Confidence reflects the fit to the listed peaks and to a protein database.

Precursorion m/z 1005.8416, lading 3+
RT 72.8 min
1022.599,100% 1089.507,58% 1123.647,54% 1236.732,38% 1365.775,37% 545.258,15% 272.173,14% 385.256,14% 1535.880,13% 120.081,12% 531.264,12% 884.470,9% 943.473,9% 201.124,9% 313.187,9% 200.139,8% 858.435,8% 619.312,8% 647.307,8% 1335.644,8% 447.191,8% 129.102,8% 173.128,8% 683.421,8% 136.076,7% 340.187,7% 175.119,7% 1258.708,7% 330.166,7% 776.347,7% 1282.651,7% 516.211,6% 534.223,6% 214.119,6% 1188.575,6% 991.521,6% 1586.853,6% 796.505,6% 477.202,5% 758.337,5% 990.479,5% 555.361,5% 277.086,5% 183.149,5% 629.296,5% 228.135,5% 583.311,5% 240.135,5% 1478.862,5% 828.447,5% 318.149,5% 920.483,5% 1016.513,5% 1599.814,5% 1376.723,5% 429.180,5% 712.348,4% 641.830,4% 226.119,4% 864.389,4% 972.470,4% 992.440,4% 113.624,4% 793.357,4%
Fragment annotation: 120.08 = b(2)-H2O++, 175.12 = y(1), 226.12 = int(PGA), 240.14 = b(2)-NH3, 340.19 = int(PLE), 531.26 = y(5), 545.26 = y(11)++, 583.31 = b(5)-NH3, 641.83 = b(11)++, 712.35 = b(6)-NH3, 793.36 = y(7), 828.45 = b(7), 858.44 = y(17)-H2O++, 864.39 = y(8), 943.47 = b(8), 1089.51 = y(11), 1188.58 = y(12), 1282.65 = b(11), 1335.64 = y(13)
Candidates:
  KQELTEVDPLEIDGIFVPGAAFDGQGNR, probability 0.90
Mods: none | Elemental formula: C133H207N35O45 | Precursor mass error: +1.5 ppm | Bonds covered: 10 of 27 | Measured neutral mass: 3014.503 Da | Residues the ladder does not order: K1-V7, P9-E11, I12-I15, P18-A20, F22-D23, G24-N27
Probably co-isolated: SLEM[+15.9949]GLELTPEIQAVLPR (2+), giving 201.12 = b(2), 272.17 = y(2), 330.17 = b(3), 385.26 = y(3), 477.20 = b(4), 534.22 = b(5), 555.36 = y(5), 647.31 = b(6), 683.42 = y(6), 776.35 = b(7), 796.51 = y(7), 990.48 = b(9), 1022.60 = y(9), 1123.65 = y(10), 1236.73 = y(11), 1365.78 = y(12), 1478.86 = y(13), 1535.88 = y(14)

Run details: Proteins were subjected to digestion with trypsin. The instrument was Orbitrap Exploris 480, and the fragmentation method was HCD.